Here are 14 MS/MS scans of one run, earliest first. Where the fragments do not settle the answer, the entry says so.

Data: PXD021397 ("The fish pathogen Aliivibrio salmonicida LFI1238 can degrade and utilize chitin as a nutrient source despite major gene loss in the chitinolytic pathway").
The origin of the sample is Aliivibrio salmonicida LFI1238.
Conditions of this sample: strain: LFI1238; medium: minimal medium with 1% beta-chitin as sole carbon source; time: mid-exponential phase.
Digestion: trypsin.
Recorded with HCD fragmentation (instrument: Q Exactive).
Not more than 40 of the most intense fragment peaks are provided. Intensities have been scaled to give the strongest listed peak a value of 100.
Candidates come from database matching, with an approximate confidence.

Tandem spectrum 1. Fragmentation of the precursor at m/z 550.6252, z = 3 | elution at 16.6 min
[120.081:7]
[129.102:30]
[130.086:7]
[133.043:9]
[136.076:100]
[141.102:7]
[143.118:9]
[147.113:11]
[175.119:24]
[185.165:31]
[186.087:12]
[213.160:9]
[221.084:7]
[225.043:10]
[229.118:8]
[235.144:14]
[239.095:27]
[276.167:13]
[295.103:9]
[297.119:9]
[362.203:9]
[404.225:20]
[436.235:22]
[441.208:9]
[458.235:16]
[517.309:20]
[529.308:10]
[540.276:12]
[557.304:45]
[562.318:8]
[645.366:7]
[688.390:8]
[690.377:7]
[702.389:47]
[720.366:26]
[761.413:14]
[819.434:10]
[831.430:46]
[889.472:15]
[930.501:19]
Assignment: [+57.0215]-KGSQVYVEGQLQTR (prob. 50%); else K[+57.0215]GSQVYVEGQLQTR (prob. 5%)
Positional isomers that this scan does not fully resolve.
What each peak is for the first candidate:
- 136.076: immonium Y
- 702.389: y6
- 831.430: y7
- 557.304: b5
- 720.366: b6
- 175.119: y1
- 404.225: y3
- 517.309: y4
- 930.501: y8
- 458.235: b4
- 276.167: y2
- 186.087: internal GQ
- 540.276: b5-NH3
- 529.308: a5
- 819.434: b7
- 441.208: b4-NH3
- 229.118: internal VE
- 645.366: y5

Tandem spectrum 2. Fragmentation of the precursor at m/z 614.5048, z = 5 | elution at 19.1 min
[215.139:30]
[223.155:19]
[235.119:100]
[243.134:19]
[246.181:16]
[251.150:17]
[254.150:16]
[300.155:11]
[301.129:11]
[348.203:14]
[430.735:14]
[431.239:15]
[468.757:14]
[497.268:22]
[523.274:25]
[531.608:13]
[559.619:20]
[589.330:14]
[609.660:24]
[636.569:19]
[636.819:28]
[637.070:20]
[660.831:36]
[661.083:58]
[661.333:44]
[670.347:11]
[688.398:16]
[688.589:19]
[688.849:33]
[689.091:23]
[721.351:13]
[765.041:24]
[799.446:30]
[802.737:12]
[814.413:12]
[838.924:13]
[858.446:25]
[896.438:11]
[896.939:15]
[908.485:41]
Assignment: DALEPHISAETLDYHHGK[+57.0215]HHNTYVVK (prob. 10%); else DALEPHISAETLDYHHGKH[+57.0215]HNTYVVK (prob. 5%); else DALEPHISAETLDYHH[+57.0215]GKHHNTYVVK (prob. 5%); else DALEPHISAETLDYH[+57.0215]HGKHHNTYVVK (prob. 5%)
Positional isomers that this scan does not fully resolve.
What each peak is for the first candidate:
- 765.041: y19^3+
- 559.619: y13^3+
- 246.181: y2
- 896.939: y14^2+ 13C
- 431.239: y7^2+ 13C
- 430.735: y7^2+
- 838.924: y13^2+
- 802.737: y20^3+
- 896.438: y14^2+
- 300.155: b3

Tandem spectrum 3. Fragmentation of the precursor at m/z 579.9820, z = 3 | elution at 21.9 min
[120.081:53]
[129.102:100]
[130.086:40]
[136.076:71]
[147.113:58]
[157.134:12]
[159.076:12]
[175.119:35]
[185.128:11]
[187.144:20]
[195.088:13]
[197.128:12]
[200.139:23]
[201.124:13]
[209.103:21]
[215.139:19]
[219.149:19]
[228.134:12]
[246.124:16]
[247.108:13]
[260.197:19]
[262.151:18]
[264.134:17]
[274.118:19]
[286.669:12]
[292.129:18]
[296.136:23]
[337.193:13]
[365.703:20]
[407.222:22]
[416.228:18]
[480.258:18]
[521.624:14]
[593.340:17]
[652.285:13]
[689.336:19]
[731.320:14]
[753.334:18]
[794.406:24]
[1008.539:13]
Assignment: TGHALLHTLYQQN[+0.9840]IK (prob. 55%); else TGHALLHTLYQQ[+0.9840]NIK (prob. 20%); else TGHALLHTLYQ[+0.9840]QNIK (prob. 20%)
Positional isomers that this scan does not fully resolve.
Taxon: Aliivibrio salmonicida
What each peak is for the first candidate:
- 129.102: y1-H2O
- 136.076: immonium Y
- 147.113: y1
- 130.086: y1-NH3
- 794.406: y6
- 296.136: b3
- 407.222: b8-H2O^2+
- 365.703: b7^2+
- 260.197: y2
- 416.228: b8^2+
- 480.258: b5
- 593.340: b6
- 1008.539: y8
- 159.076: b2

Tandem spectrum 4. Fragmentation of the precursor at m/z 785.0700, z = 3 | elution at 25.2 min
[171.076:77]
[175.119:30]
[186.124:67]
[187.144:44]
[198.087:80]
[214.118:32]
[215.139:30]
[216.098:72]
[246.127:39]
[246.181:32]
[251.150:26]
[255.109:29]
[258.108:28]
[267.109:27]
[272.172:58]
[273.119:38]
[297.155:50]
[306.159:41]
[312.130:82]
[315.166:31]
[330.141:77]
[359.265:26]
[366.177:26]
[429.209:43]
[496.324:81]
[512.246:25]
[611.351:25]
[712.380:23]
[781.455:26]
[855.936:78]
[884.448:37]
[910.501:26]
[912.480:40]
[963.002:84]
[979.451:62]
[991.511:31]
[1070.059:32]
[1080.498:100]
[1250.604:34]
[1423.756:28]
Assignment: unidentified

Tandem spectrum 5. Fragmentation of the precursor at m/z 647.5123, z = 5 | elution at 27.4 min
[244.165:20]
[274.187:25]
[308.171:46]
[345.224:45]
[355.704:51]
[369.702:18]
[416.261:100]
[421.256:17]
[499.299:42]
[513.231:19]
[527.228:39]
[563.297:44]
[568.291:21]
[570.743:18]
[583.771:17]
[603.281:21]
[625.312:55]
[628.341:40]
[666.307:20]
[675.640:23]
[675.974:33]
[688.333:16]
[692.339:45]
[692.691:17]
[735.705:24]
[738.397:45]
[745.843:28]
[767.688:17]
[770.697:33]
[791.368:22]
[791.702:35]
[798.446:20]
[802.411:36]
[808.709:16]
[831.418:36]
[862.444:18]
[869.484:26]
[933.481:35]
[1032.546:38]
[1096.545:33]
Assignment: AVHIMGLM[+31.9898]SPGGVHSHEDHIYAAVEM[+15.9949]AAVR (prob. 25%); else AVHIM[+31.9898]GLMSPGGVHSHEDHIYAAVEM[+15.9949]AAVR (prob. 10%)
Positional isomers that this scan does not fully resolve.
What each peak is for the first candidate:
- 416.261: y4
- 308.171: b3
- 692.339: y6
- 345.224: y3
- 563.297: y5
- 499.299: y5-CH4SO
- 628.341: y6-CH4SO
- 1032.546: y10-CH4SO
- 933.481: y9
- 791.702: b22^3+ 13C
- 1096.545: y10
- 675.974: b19^3+ 13C
- 869.484: y9-CH4SO
- 274.187: y2
- 675.640: b19^3+
- 791.368: b22^3+
- 798.446: y8-CH4SO
- 862.444: y8
- 421.256: b4
- 767.688: b21^3+

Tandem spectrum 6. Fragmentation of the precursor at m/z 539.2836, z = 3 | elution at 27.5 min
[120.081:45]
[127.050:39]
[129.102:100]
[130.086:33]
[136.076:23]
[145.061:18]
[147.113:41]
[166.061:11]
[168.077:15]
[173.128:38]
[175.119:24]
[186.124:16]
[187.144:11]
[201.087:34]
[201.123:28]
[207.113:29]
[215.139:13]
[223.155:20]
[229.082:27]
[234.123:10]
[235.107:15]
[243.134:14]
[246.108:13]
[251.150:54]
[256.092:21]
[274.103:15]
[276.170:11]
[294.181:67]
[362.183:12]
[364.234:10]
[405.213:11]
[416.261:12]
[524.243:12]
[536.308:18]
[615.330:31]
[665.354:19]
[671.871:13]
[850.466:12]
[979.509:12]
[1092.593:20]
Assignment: [+57.0215]-DTLHLEGKELEFK (prob. 70%)
What each peak is:
- 129.102: y1-H2O
- 294.181: y2
- 251.150: internal LH
- 120.081: immonium F
- 147.113: y1
- 130.086: y1-NH3
- 615.330: y10^2+
- 256.092: b2-H2O
- 1092.593: y9
- 223.155: internal LH-CO
- 665.354: y5
- 145.061: a1
- 536.308: y4
- 186.124: internal GK
- 274.103: b2
- 243.134: internal LE
- 246.108: a2
- 671.871: y11^2+
- 215.139: internal TL
- 979.509: y8
- 524.243: b4
- 850.466: y7
- 405.213: y3-H2O
- 276.170: y2-H2O
- 187.144: internal TL-CO
- 364.234: internal LHL

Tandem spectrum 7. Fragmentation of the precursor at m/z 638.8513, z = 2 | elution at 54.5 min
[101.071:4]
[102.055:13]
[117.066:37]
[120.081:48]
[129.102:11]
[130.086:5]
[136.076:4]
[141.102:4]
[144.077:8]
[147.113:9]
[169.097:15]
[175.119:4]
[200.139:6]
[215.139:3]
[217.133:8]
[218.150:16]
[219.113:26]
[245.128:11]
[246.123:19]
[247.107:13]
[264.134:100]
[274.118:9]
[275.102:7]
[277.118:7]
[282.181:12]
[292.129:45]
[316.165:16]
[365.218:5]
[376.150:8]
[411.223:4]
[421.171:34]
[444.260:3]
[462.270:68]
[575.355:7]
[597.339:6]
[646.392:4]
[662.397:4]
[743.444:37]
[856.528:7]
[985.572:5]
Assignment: [+57.0215]-SFELPALPFAK (prob. 70%)
What each peak is:
- 264.134: a2
- 462.270: y4
- 120.081: immonium F
- 292.129: b2
- 117.066: a1
- 743.444: y7
- 421.171: b3
- 219.113: internal FA
- 218.150: y2
- 316.165: internal PFA
- 169.097: internal PA
- 102.055: immonium E
- 282.181: internal LPA
- 129.102: y1-H2O
- 245.128: internal PF
- 274.118: b2-H2O
- 147.113: y1
- 217.133: internal PF-CO
- 575.355: y5
- 277.118: internal FE
- 856.528: y8
- 597.339: internal PALPFA
- 200.139: y2-H2O
- 365.218: y3
- 130.086: y1-NH3
- 985.572: y9
- 646.392: y6
- 141.102: internal PA-CO
- 411.223: internal ELPA
- 444.260: y4-H2O

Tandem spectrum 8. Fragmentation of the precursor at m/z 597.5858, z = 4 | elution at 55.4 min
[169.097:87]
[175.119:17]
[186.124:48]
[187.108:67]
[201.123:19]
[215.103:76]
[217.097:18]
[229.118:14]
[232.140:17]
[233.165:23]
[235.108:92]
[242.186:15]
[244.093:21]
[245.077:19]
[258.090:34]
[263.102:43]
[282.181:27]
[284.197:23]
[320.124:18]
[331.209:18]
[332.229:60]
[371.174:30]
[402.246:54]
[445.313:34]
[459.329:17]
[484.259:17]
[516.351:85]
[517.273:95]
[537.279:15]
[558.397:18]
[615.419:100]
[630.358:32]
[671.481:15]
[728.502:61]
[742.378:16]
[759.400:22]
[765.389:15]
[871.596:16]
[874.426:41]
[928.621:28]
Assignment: VDFDGAQLKENLESLLVALK[+57.0215]K (prob. 30%); else VDFDGAQLKENLESLLVALKK[+57.0215] (prob. 10%)
Positional isomers that this scan does not fully resolve.
What each peak is for the first candidate:
- 615.419: y5
- 516.351: y4
- 215.103: b2
- 187.108: a2
- 728.502: y6
- 332.229: y2
- 445.313: y3
- 928.621: y8
- 284.197: internal LVA
- 244.093: internal DGA
- 320.124: internal FDG

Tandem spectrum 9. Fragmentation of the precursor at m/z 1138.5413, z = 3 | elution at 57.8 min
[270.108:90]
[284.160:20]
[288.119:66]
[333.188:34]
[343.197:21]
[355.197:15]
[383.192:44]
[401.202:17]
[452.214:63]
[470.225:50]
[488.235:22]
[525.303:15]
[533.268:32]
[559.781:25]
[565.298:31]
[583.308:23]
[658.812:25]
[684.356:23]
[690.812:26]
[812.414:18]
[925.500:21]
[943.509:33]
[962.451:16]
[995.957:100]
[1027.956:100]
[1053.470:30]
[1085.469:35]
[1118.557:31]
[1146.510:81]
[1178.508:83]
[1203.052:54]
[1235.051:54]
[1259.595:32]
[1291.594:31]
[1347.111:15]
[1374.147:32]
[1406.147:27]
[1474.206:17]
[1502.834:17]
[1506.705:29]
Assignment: DATLSLTQLIWDGSSTINDM[+15.9949]DRTQAEAESAR via the M+2 peak (prob. 90%)
Modifications: oxidation on M20; Elemental formula: C140H227N41O56S; Share of listed intensity explained: 86%; Taxon: Aliivibrio salmonicida
What each peak is:
- 995.957: y19-CH4SO^2+
- 1027.956: y19^2+
- 270.108: b3-H2O
- 1178.508: y21^2+
- 1146.510: y21-CH4SO^2+
- 288.119: b3
- 1203.052: y22-CH4SO^2+
- 1235.051: y22^2+
- 470.225: b5-H2O
- 383.192: b4-H2O
- 1085.469: y20^2+
- 333.188: y3
- 943.509: b9
- 533.268: y5
- 1259.595: y23-CH4SO^2+
- 1374.147: y25-CH4SO^2+
- 1118.557: y10
- 1291.594: y23^2+
- 1053.470: y20-CH4SO^2+
- 1406.147: y25^2+
- 690.812: y12^2+
- 559.781: y10^2+
- 658.812: y12-CH4SO^2+
- 684.356: b7-H2O
- 583.308: b6-H2O
- 488.235: b5
- 343.197: internal LTQ
- 925.500: b9-H2O
- 812.414: b8-H2O
- 401.202: b4
- 962.451: y9
- 1347.111: y24-NH3^2+

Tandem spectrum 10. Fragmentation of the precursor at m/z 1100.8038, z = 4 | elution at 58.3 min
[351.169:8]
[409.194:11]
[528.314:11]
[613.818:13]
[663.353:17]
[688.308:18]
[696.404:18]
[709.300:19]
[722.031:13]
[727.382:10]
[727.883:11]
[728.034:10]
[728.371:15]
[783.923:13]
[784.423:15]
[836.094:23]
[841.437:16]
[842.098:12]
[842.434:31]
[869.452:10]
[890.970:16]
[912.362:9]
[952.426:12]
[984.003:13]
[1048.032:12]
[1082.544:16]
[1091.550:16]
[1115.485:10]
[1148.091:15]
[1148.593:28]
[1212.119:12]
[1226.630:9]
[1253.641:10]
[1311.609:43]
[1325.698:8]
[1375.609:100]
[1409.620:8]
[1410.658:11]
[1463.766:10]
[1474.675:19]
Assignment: RHDNADKLYIVQIDVGEQSLQTVTSLVPYYTEEELM[+15.9949]GK via the M+2 peak (prob. 99%)
Modifications: oxidation on M36; Elemental formula: C193H305N49O66S; Share of listed intensity explained: 83%; Taxon: Aliivibrio salmonicida
What each peak is:
- 1375.609: y11
- 1311.609: y11-CH4SO
- 842.434: b22^3+ 13C
- 1148.593: b20^2+ 13C
- 1474.675: y12
- 709.300: b6
- 688.308: y11^2+
- 663.353: b11^2+
- 841.437: b14^2+
- 1091.550: b19^2+
- 1082.544: b19-H2O^2+
- 890.970: b15^2+
- 1148.091: b20^2+
- 728.371: b19^3+ 13C
- 784.423: b13^2+ 13C
- 613.818: b10^2+
- 783.923: b13^2+
- 984.003: b17^2+
- 842.098: b22^3+
- 1212.119: b21^2+
- 1048.032: b18^2+
- 952.426: y8
- 727.883: b12^2+ 13C
- 409.194: b3
- 1253.641: b22-H2O^2+
- 727.382: b12^2+
- 1115.485: y9
- 728.034: b19^3+
- 1226.630: b10
- 1325.698: b11
- 351.169: y3

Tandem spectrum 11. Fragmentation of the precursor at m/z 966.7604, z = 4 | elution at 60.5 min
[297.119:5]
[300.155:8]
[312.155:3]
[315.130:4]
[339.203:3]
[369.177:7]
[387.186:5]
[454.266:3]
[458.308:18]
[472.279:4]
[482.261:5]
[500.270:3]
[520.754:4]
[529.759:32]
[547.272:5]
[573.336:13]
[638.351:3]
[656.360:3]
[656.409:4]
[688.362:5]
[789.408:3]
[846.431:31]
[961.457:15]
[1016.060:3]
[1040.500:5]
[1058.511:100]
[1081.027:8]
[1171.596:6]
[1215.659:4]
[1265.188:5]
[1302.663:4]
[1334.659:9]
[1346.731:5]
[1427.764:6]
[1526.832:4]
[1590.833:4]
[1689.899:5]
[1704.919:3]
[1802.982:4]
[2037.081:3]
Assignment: GLESLGVSFIVDEKYRLPQLNAVYIPDGTDDALVR via the M+1 peak (prob. 90%)
Modifications: none; Elemental formula: C174H276N44O55; Share of listed intensity explained: 82%; Taxon: Aliivibrio salmonicida
What each peak is:
- 1058.511: y10
- 529.759: y10^2+
- 846.431: y8
- 458.308: y4
- 961.457: y9
- 573.336: y5
- 1334.659: y12
- 300.155: b3
- 369.177: b4-H2O
- 1171.596: y11
- 688.362: y6
- 1346.731: b24^2+
- 387.186: b4
- 482.261: b5-H2O
- 1040.500: y10-H2O
- 1265.188: b23^2+
- 520.754: y10-H2O^2+
- 1215.659: b22^2+
- 472.279: a5
- 789.408: y7
- 638.351: b7-H2O
- 656.360: b7
- 500.270: b5
- 339.203: internal LPQ

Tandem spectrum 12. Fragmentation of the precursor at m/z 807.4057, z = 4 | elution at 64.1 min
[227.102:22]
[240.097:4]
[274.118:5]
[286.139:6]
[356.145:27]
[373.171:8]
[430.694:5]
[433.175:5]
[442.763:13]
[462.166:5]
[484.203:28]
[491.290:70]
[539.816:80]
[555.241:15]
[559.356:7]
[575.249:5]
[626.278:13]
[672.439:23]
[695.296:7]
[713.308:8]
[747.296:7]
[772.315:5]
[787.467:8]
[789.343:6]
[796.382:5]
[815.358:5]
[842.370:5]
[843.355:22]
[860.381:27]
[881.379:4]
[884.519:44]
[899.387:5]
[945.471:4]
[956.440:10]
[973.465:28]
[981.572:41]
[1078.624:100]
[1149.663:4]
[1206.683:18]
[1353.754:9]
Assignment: IGDLM[+15.9949]ENAIPEEQAASWFGAPPPDLTLVAR via the M+2 peak (prob. 90%)
Modifications: oxidation on M5; Elemental formula: C144H222N36O46S; Share of listed intensity explained: 92%; Taxon: Aliivibrio salmonicida
What each peak is:
- 1078.624: y10
- 539.816: y10^2+
- 491.290: y9^2+
- 884.519: y8
- 981.572: y9
- 484.203: internal PEEQ
- 973.465: b9
- 356.145: internal PEE
- 860.381: b8
- 672.439: y6
- 227.102: internal PE
- 843.355: b8-NH3
- 1206.683: y12
- 555.241: internal PEEQA
- 626.278: internal PEEQAA
- 442.763: y8^2+
- 956.440: b9-NH3
- 1353.754: y13
- 787.467: y7
- 559.356: y5
- 286.139: b3
- 789.343: b7
- 842.370: b8-H2O
- 462.166: internal M[+15.9949]ENA
- 274.118: internal SW
- 772.315: b7-NH3
- 796.382: b8-CH4SO
- 433.175: internal GDLM[+15.9949]
- 945.471: a9
- 1149.663: y11

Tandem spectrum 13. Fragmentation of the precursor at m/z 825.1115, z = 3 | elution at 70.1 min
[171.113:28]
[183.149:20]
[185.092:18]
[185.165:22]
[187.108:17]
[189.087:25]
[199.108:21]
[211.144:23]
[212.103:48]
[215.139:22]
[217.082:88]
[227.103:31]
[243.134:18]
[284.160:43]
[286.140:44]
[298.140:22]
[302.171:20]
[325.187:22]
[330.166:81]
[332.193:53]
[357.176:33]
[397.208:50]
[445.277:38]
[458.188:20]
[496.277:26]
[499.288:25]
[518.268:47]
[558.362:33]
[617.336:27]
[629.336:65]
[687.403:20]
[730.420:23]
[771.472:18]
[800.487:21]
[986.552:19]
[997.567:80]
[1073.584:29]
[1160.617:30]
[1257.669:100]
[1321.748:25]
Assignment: STLMTLLAGLDVPSSGEIELLGQK via the M+1 peak (prob. 90%)
Modifications: none; Elemental formula: C108H186N26O37S; Share of listed intensity explained: 42%; Taxon: Aliivibrio salmonicida
What each peak is:
- 1257.669: y12
- 629.336: y12^2+
- 332.193: y3
- 286.140: internal GLD
- 284.160: b3-H2O
- 445.277: y4
- 357.176: internal AGLD
- 558.362: y5
- 1160.617: y11
- 1073.584: y10
- 189.087: b2
- 800.487: y7
- 687.403: y6
- 458.188: internal PSSGE
- 302.171: b3
- 986.552: y9

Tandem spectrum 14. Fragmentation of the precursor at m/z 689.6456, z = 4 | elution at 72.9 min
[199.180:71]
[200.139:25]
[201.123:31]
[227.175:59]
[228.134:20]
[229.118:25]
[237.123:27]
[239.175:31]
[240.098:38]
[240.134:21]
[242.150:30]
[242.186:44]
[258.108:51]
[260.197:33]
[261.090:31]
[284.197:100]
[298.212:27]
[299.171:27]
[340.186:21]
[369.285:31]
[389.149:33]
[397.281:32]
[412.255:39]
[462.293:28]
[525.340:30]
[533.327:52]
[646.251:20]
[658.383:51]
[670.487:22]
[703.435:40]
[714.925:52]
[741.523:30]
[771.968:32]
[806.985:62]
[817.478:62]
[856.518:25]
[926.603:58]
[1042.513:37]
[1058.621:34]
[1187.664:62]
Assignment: IGIIGAMEQEVAILKEQINGLATTIK via the M+2 peak (prob. 99%)
Modifications: none; Elemental formula: C122H213N31O38S; Share of listed intensity explained: 76%; Taxon: Aliivibrio salmonicida
What each peak is:
- 284.197: b3
- 199.180: internal II-CO
- 817.478: y8
- 806.985: y15^2+
- 1187.664: y11
- 227.175: internal II
- 533.327: y5
- 714.925: y13^2+
- 658.383: y12^2+
- 258.108: internal EQ
- 242.186: y2-H2O
- 703.435: y7
- 240.098: internal EQ-H2O
- 1058.621: y10
- 389.149: internal MEQ
- 260.197: y2
- 397.281: b4
- 369.285: a4
- 201.123: internal EV-CO
- 261.090: internal ME
- 242.150: internal QI
- 525.340: b6
- 462.293: y4
- 298.212: internal AIL
- 200.139: internal IN-CO
- 856.518: y16^2+
- 229.118: internal EV
- 228.134: internal IN